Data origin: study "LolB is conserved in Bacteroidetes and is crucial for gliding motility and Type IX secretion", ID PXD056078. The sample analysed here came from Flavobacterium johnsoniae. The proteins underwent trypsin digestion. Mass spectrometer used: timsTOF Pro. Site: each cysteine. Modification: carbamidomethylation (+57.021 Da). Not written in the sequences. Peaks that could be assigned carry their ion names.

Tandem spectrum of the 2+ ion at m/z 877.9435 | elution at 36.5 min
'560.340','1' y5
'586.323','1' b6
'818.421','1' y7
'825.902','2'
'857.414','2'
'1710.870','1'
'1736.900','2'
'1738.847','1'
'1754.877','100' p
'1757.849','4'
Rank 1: TATVNVSLEEEATQLK plus a sodium ion in place of a proton (+21.982 Da), site not determined, tentative
Measured neutral mass: 1753.872 Da